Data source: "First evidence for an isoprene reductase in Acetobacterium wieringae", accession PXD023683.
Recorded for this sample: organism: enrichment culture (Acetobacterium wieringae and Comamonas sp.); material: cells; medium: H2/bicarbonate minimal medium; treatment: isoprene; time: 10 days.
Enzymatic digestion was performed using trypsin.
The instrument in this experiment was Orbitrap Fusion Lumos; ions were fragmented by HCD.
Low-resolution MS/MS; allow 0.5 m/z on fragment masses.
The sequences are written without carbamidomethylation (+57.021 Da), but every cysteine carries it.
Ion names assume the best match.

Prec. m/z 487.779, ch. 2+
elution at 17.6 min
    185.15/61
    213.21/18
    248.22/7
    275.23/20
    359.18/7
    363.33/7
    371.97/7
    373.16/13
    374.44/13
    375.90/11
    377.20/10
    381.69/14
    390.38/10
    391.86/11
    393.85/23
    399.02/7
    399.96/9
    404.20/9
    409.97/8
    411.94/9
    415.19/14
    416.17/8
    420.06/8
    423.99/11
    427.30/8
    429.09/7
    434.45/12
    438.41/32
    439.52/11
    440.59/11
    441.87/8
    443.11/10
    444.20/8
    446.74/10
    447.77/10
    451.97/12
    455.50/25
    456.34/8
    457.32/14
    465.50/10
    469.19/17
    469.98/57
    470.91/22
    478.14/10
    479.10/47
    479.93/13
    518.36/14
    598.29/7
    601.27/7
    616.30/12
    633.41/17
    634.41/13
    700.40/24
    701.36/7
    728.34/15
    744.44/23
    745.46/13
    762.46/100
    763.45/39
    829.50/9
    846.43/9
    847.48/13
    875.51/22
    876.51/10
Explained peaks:
185.15 → a2
213.21 → b2
275.23 → y2
390.38 → y3
438.41 → y7^2+
457.32 → b4
479.10 → precursor-H2O^2+
518.36 → y4
633.41 → y5
700.40 → b6
701.36 → b6 isotope
744.44 → y6-H2O
762.46 → y6
763.45 → y6 isotope
875.51 → y7
876.51 → y7 isotope
Sequences that fit:
* VIEDKDKK (prob. 99%)
Modifications: none | Chemical formula: C42H75N11O15 | Monoisotopic mass: 973.5444 Da | Observed mass: 973.543 Da | Residues the ladder does not order: none